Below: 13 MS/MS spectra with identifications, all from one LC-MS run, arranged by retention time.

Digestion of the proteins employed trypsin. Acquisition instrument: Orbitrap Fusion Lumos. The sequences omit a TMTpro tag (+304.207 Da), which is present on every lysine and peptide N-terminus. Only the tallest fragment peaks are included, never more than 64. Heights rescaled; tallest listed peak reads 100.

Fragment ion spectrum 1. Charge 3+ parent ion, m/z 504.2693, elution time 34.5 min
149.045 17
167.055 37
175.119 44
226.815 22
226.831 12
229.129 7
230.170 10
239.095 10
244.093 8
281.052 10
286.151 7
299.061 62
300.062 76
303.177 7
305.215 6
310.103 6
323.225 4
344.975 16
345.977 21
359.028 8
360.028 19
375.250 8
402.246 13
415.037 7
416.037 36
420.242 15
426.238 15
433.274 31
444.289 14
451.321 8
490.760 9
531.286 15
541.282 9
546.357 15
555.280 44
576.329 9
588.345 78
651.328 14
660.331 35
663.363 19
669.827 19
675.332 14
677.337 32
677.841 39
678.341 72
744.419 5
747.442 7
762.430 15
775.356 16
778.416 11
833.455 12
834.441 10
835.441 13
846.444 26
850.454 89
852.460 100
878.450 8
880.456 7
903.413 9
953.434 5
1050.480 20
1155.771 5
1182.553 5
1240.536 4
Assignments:
175.119: y1 +R
303.177: y2 +Q
402.246: y3 +V
531.286: y4 +E
660.331: y5 +E
775.356: y6 +D
903.413: y7 +Q
1050.480: y8 +F
426.238: b4^2
490.760: b5^2 +E
555.280: b6^2 +E
286.151: y2-NH3
833.455: b4-H2O
834.441: b4-NH3
305.215: cleaved tag
Candidates:
1) RFQDEEVQR - 99%

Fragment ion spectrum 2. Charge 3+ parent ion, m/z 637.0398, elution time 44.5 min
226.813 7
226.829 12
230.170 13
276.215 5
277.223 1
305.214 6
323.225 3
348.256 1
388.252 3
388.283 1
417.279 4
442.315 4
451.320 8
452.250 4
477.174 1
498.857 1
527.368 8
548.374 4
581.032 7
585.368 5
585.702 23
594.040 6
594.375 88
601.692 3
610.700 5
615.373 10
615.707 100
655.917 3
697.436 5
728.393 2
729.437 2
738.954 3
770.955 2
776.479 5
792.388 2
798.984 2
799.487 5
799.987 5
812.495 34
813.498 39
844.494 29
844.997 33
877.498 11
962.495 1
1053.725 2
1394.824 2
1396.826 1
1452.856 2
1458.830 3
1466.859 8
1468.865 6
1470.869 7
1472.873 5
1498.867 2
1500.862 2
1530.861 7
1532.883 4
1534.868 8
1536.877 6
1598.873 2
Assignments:
451.320: y1 +K
442.315: y2^2 +K
498.857: y3^2 +L
1053.725: y4 +G
527.368: y4^2
655.917: y7^2 +GAE
729.437: y8^2 +M(ox)
452.250: b1 +M(ox)
697.436: y8-CH4SO^2
792.388: b5-CH4SO
962.495: b7-CH4SO
615.707: precursor-CH4SO^3
305.214: cleaved tag
Candidates:
1) M(ox)M(ox)GAEGLKK - 90%

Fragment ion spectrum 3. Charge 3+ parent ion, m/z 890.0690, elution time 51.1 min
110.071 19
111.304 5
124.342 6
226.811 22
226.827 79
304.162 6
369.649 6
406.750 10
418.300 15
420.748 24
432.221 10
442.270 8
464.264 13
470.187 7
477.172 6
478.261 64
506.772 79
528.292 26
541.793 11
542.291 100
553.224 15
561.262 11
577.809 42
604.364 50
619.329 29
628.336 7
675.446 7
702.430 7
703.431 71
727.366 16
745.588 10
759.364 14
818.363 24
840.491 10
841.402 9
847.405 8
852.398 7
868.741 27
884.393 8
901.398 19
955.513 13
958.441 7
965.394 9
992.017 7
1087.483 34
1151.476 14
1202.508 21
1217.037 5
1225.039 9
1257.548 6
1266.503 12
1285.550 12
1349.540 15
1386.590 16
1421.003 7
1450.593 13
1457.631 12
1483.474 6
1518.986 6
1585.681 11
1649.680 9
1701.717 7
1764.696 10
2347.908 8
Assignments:
304.162: y2 +ER
432.221: y3 +Q
561.262: y4 +E
818.363: y6 +EQ
965.394: y7 +M(ox)
1151.476: y8 +W
1266.503: y9 +D
418.300: b1 +I
604.364: b3 +GE
703.431: b4 +V
840.491: b5 +H
420.748: b5^2
955.513: b6 +D
478.261: b6^2
506.772: b7^2 +G
542.291: b8^2 +A
577.809: b9^2 +A
628.336: b10^2 +T
759.364: b12^2 +M(ox)D
852.398: b13^2 +W
901.398: y7-CH4SO
1087.483: y8-CH4SO
1202.508: y9-CH4SO
1349.540: y10-CH4SO
1450.593: y11-CH4SO
1649.680: y14-CH4SO
619.329: b10-H2O^2
868.741: precursor-CH4SO^3
884.393: precursor-NH3^3
110.071: imm. H
Candidates:
1) IGEVHDGAATM(ox)DWM(ox)EQEQER - 99%

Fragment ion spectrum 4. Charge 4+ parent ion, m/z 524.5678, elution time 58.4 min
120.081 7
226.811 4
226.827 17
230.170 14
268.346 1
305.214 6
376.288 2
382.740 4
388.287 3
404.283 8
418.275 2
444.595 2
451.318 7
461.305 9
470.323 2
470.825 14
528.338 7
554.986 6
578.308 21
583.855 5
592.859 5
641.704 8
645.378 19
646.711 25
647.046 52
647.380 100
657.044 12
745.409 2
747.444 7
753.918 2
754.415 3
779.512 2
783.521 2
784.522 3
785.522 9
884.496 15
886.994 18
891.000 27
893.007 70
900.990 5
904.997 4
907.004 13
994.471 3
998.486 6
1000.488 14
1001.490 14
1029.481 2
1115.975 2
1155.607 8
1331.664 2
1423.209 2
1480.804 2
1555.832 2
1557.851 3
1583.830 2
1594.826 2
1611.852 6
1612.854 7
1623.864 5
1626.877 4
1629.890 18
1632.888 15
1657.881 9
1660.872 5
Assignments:
451.318: y1 +K
470.825: y3^2 +GK
528.338: y4^2 +D
592.859: y5^2 +E
444.595: y6^3 +F
404.283: b1 +V
461.305: b2 +G
382.740: b4^2 +FR
1155.607: b7 +FED
578.308: b7^2
583.855: y5-H2O^2
747.444: b4-NH3
376.288: a1
120.081: imm. F
305.214: cleaved tag
Candidates:
1) VGFRFEDGKK - 99%

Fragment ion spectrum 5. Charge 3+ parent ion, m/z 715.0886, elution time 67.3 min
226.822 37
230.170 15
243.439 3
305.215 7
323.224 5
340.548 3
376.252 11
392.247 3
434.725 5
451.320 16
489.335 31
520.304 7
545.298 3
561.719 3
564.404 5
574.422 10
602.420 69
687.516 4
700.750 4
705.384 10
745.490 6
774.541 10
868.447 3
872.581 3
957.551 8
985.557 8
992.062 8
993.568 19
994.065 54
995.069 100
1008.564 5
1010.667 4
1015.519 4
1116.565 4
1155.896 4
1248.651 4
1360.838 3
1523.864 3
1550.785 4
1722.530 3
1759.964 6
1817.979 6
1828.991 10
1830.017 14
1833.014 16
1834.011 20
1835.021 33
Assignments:
451.320: y1 +K
564.404: y2 +I
774.541: y4 +PL
392.247: b1 +S
520.304: b3 +GA
705.384: b5 +GQ
868.447: b6 +Y
1015.519: b7 +F
1116.565: b8 +T
1010.667: y6-NH3
305.215: cleaved tag
Candidates:
1) SGAGQYFTPRPLIK - 90%

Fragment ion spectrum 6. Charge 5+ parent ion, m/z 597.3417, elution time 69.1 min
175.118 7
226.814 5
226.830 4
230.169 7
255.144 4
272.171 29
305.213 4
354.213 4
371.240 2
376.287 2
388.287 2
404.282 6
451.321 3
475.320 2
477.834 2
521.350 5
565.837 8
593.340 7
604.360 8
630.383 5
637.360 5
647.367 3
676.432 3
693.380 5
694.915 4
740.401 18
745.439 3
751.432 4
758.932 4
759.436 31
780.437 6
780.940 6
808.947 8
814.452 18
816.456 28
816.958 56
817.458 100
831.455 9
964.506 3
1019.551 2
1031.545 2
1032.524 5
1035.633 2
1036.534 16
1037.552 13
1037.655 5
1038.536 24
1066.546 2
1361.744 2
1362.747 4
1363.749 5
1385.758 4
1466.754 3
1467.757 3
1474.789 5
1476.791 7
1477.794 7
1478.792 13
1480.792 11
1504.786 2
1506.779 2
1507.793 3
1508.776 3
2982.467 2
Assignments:
451.321: y1 +K
477.834: y3^2 +AK
521.350: y4^2 +S
630.383: y6^2 +AM(ox)
565.837: b4^2
647.367: b5^2 +Y
740.401: b7^2 +AD
305.213: cleaved tag
Candidates:
1) ETYKYADMLAM(ox)SAKK - 85%

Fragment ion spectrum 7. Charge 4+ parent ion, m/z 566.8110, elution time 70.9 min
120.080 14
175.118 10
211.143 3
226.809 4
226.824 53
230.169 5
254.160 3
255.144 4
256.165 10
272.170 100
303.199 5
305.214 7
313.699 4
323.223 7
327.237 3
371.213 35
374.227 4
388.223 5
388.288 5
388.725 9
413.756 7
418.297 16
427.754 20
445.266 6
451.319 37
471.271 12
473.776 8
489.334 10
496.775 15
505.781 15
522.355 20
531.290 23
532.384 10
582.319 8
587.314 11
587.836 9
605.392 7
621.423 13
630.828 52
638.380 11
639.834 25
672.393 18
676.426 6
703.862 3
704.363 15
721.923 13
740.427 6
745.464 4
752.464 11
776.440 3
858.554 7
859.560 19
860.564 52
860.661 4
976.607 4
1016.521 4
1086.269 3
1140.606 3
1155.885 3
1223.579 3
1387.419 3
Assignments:
451.319: y1 +K
522.355: y2 +A
740.427: y4 +AM(ox)
418.297: b1 +I
489.334: b2 +A
313.699: b3^2 +H
371.213: b4^2 +D
427.754: b5^2 +I
471.271: b6^2 +S
639.834: b9^2 +SYS
605.392: y3-CH4SO
676.426: y4-CH4SO
505.781: b7-H2O^2
587.314: b8-H2O^2
630.828: b9-H2O^2
704.363: b10-H2O^2
120.080: imm. F
305.214: cleaved tag
Candidates:
1) IAHDISSYSFVAM(ox)AK - 99%

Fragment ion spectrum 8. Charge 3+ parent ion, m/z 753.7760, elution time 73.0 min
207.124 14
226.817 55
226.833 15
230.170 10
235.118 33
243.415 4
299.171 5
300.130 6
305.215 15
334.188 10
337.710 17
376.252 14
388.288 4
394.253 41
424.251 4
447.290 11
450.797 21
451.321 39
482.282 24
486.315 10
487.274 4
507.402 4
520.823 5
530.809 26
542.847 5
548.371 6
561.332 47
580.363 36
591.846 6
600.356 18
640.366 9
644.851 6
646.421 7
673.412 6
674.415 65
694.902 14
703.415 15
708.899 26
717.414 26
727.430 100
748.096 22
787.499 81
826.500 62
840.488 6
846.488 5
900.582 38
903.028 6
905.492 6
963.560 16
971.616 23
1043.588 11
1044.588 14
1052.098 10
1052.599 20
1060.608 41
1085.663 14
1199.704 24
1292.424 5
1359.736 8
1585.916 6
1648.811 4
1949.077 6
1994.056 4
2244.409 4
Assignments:
451.321: y1 +K
580.363: y2 +E
727.430: y3 +F
826.500: y4 +V
963.560: y5 +H
482.282: y5^2
1060.608: y6 +P
530.809: y6^2
644.851: y8^2 +NN
1359.736: y9 +A
1585.916: y11 +LI
376.252: b1 +A
447.290: b2 +A
561.332: b3 +N
674.415: b4 +I
787.499: b5 +L
900.582: b6 +I
971.616: b7 +A
1085.663: b8 +N
1199.704: b9 +N
717.414: b11^2 +PH
840.488: b13^2 +VF
1043.588: y6-NH3
708.899: b11-NH3^2
646.421: a4
748.096: precursor-NH3^3
207.124: int. PH-CO
235.118: int. PH
299.171: int. ANI
300.130: int. ANN
334.188: int. PHV
305.215: cleaved tag
Candidates:
1) AANILIANNPHVFEK - 99%

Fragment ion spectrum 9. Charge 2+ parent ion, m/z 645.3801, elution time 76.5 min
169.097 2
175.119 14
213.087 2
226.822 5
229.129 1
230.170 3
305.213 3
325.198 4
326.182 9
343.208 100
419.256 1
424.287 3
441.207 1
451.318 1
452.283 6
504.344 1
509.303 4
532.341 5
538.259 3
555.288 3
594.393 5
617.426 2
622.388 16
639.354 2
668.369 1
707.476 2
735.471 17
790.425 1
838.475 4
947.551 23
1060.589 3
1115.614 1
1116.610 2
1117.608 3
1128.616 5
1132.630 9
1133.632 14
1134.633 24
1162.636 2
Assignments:
175.119: y1 +R
343.208: y3 +PA
555.288: y5 +PD
668.369: y6 +L
838.475: y8 +GL
452.283: b1 +F
509.303: b2 +G
622.388: b3 +L
735.471: b4 +L
947.551: b6 +PD
229.129: y2-NH3
325.198: y3-H2O
326.182: y3-NH3
441.207: y4-NH3
538.259: y5-NH3
424.287: a1
594.393: a3
707.476: a4
169.097: int. PA
213.087: int. PD
305.213: cleaved tag
Candidates:
1) FGLLPDPAR - 99%

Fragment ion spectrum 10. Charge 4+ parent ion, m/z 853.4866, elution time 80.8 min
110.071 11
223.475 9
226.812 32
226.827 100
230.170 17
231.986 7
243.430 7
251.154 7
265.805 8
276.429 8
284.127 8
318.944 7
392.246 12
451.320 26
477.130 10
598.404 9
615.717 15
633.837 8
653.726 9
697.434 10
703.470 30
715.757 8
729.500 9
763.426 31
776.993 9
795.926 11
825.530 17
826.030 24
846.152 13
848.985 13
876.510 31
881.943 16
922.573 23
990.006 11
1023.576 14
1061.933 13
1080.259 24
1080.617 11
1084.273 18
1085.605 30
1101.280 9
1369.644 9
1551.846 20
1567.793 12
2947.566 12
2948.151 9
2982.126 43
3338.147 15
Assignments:
451.320: y1 +K
598.404: y5^2
703.470: y7^2 +PL
825.530: y9^2 +PF
922.573: y11^2 +HG
653.726: y12^3 +D
715.757: y14^3 +SV
392.246: b1 +S
763.426: b5
876.510: b6 +I
1023.576: b7 +F
1567.793: b12
848.985: precursor-H2O^4
110.071: imm. H
826.030: y9^2 13C
Candidates:
1) SGQSVIFNESVDHGPFPLAQLKK - 99%

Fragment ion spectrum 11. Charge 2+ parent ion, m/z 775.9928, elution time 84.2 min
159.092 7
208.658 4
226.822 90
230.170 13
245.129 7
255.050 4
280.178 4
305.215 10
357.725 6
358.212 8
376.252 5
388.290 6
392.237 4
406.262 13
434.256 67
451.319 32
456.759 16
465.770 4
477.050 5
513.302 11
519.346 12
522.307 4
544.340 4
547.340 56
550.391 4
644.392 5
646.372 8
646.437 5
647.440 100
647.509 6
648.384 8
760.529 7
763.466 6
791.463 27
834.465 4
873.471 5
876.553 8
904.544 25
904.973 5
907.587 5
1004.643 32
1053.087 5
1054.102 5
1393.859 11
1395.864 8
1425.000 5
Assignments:
451.319: y1 +K
550.391: y2 +V
647.440: y3 +P
760.529: y4 +I
907.587: y5 +F
1004.643: y6 +P
434.256: b1 +E
547.340: b2 +I
644.392: b3 +P
791.463: b4 +F
904.544: b5 +I
406.262: a1
519.346: a2
763.466: a4
876.553: a5
245.129: int. PF
358.212: int. IPF
305.215: cleaved tag
Candidates:
1) EIPFIPVK - 99%

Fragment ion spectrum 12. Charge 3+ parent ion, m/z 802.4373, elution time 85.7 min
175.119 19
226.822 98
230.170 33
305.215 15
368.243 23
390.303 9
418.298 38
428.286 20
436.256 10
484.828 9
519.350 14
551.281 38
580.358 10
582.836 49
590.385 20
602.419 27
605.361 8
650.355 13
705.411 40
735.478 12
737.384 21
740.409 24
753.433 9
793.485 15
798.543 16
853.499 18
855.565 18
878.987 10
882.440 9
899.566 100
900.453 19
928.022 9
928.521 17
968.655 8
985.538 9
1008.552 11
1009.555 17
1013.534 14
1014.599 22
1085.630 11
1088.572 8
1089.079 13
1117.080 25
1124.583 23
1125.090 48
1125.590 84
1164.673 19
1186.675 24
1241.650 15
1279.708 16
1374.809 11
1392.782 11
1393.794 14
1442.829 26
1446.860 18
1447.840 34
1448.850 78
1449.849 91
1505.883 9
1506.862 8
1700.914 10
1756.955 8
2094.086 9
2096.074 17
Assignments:
175.119: y1 +R
735.478: y3 +KQ
368.243: y3^2
1164.673: y7
582.836: y7^2
1279.708: y8 +D
1392.782: y9 +L
1505.883: y10 +L
753.433: y10^2
928.022: y13^2 +VSY
985.538: y14^2 +D
436.256: b1 +M
551.281: b2 +D
650.355: b3 +V
737.384: b4 +S
900.453: b5 +Y
1013.534: b6 +L
1241.650: b8 +LD
882.440: b5-H2O
305.215: cleaved tag
928.521: y13^2 13C
1393.794: y9 13C
Candidates:
1) MDVSYLLDSLNDKQR - 99%

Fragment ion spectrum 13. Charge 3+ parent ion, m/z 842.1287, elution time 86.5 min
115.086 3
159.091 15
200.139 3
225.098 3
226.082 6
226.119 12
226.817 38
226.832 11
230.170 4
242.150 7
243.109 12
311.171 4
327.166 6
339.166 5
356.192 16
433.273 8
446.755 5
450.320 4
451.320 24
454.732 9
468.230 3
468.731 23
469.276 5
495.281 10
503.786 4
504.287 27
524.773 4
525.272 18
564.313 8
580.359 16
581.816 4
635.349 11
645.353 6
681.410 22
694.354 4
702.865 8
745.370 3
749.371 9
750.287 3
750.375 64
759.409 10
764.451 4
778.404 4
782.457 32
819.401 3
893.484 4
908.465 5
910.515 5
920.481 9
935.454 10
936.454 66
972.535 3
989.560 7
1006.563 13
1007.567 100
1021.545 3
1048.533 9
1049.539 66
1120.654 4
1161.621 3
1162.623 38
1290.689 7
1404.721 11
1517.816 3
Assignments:
451.320: y1 +K
580.359: y2 +E
681.410: y3 +T
782.457: y4 +T
910.515: y5 +Q
1007.567: y6 +P
504.287: y6^2
1120.654: y7 +I
433.273: b1 +Q
564.313: b2 +M
635.349: b3 +A
750.375: b4 +D
936.454: b5 +W
1049.539: b6 +L
1162.623: b7 +I
1290.689: b8 +Q
1404.721: b9 +N
1517.816: b10 +I
764.451: y4-H2O
893.484: y5-NH3
446.755: y5-H2O^2
989.560: y6-H2O
495.281: y6-H2O^2
908.465: a5
1021.545: a6
226.119: int. PQ
242.150: int. IQ
243.109: int. QN
327.166: int. PQT
356.192: int. IQN
469.276: int. LIQN
159.091: imm. W
Candidates:
1) QMADWLIQNIPQTTEK - 99%